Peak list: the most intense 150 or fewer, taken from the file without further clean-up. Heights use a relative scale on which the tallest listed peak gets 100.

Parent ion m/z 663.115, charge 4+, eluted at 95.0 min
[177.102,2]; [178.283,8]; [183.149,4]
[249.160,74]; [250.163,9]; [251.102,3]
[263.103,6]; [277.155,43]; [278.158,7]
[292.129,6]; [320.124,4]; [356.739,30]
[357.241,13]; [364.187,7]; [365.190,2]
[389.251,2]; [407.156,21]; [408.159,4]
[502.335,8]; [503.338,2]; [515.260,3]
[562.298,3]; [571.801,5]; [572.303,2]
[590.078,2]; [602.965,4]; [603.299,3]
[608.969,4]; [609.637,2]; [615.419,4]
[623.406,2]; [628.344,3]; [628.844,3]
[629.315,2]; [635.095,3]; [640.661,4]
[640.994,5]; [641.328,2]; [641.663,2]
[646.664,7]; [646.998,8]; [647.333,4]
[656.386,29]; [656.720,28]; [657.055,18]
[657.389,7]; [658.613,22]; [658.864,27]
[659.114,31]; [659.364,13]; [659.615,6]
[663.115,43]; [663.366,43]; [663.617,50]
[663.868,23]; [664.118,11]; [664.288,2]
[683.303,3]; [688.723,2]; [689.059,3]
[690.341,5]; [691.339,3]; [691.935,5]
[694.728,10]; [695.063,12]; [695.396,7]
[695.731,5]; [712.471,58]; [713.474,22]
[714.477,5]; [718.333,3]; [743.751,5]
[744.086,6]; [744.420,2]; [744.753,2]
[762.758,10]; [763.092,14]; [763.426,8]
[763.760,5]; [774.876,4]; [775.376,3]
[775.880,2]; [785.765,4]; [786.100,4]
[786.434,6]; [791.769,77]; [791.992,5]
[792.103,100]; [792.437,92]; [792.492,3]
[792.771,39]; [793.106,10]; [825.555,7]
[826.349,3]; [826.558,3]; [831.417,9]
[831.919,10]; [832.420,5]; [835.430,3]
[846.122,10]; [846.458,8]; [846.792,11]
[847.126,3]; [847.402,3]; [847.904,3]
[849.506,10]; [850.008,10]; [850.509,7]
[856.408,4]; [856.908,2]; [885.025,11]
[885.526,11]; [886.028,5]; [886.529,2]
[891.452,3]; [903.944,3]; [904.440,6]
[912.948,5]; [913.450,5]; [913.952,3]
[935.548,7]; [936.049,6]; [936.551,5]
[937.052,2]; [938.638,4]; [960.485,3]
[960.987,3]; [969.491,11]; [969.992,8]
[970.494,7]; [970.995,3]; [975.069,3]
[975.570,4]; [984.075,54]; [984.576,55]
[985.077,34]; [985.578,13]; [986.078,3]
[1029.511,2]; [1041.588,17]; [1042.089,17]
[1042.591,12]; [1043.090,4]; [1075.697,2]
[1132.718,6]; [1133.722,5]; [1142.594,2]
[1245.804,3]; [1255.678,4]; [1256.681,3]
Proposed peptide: LYSGFDPTADSLHIGHLLPILTLR
Reliability: high, 99%
Mods: none; Molecular formula: C123H193N31O34; Monoisotopic mass: 2648.4326 Da; Explained intensity: 89%; Bond coverage: 20 of 23; Organism: Bacillus subtilis; Neutral mass: 2648.431 Da; Order not fixed by the main ion series: S11-L12, T22-R24
Peaks accounted for: [(249.16, "a2"), (250.16, "a2 M+1"), (251.10, "int YS"), (263.10, "int FD"), (277.16, "b2"), (278.16, "b2 M+1"), (292.13, "int SGF"), (320.12, "int GFD"), (356.74, "y6++"), (357.24, "y6++ M+1"), (364.19, "b3"), (365.19, "b3 M+1"), (389.25, "y3"), (407.16, "int SGFD"), (408.16, "int SGFD M+1"), (502.34, "y4"), (503.34, "y4 M+1"), (608.97, "b17+++"), (615.42, "y5"), (623.41, "y11++"), (646.66, "b18+++"), (647.00, "b18+++ M+1"), (647.33, "b18+++ M+2"), (656.39, "y18+++"), (656.72, "y18+++ M+1"), (657.06, "y18+++ M+2"), (657.39, "y18+++ M+3"), (658.61, "parent-H2O++++"), (658.86, "parent-NH3++++"), (659.11, "parent-NH3++++ M+1"), (659.36, "parent-NH3++++ M+2"), (659.62, "parent-NH3++++ M+3"), (663.12, "parent++++"), (663.37, "parent++++ M+1"), (663.62, "parent++++ M+2"), (663.87, "parent++++ M+3"), (683.30, "b6"), (691.94, "y12++"), (694.73, "y19+++"), (695.06, "y19+++ M+1"), (695.40, "y19+++ M+2"), (695.73, "y19+++ M+3"), (712.47, "y6"), (713.47, "y6 M+1"), (714.48, "y6 M+2"), (743.75, "y20+++"), (744.09, "y20+++ M+1"), (744.42, "y20+++ M+2"), (744.75, "y20+++ M+3"), (762.76, "y21+++"), (763.09, "y21+++ M+1"), (763.43, "y21+++ M+2"), (763.76, "y21+++ M+3"), (791.77, "y22+++"), (791.99, "y14++"), (792.10, "y22+++ M+1"), (792.44, "y22+++ M+2"), (792.49, "y14++ M+1"), (792.77, "y22+++ M+3"), (825.56, "y7"), (826.56, "y7 M+1"), (846.12, "y23+++"), (846.46, "y23+++ M+1"), (846.79, "y23+++ M+2"), (847.13, "y23+++ M+3"), (847.40, "b16-H2O++"), (847.90, "b16-H2O++ M+1"), (849.51, "y15++"), (850.01, "y15++ M+1"), (850.51, "y15++ M+2"), (856.41, "b16++"), (856.91, "b16++ M+1"), (885.03, "y16++"), (885.53, "y16++ M+1"), (886.03, "y16++ M+2"), (886.53, "y16++ M+3"), (903.94, "b17-H2O++"), (912.95, "b17++"), (913.45, "b17++ M+1"), (913.95, "b17++ M+2"), (935.55, "y17++"), (936.05, "y17++ M+1"), (936.55, "y17++ M+2"), (937.05, "y17++ M+3"), (938.64, "y8"), (960.49, "b18-H2O++"), (960.99, "b18-H2O++ M+1"), (969.49, "b18++"), (969.99, "b18++ M+1"), (970.49, "b18++ M+2"), (971.00, "b18++ M+3"), (975.07, "y18-H2O++"), (975.57, "y18-NH3++"), (984.08, "y18++"), (984.58, "y18++ M+1"), (985.08, "y18++ M+2"), (985.58, "y18++ M+3"), (1041.59, "y19++"), (1042.09, "y19++ M+1"), (1042.59, "y19++ M+2"), (1043.09, "y19++ M+3"), (1075.70, "y9"), (1132.72, "y10"), (1133.72, "y10 M+1"), (1245.80, "y11")]

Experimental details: The sample comes from Bacillus subtilis subsp. subtilis str. 168. Sample conditions: strain: 168; material: cells, soluble proteome; treatment: in-cell crosslinking with DSSO; extract: crosslinked peptides enriched by cation exchange and size exclusion chromatography. Cleavage enzyme: trypsin. Acquisition instrument: Orbitrap Fusion Lumos.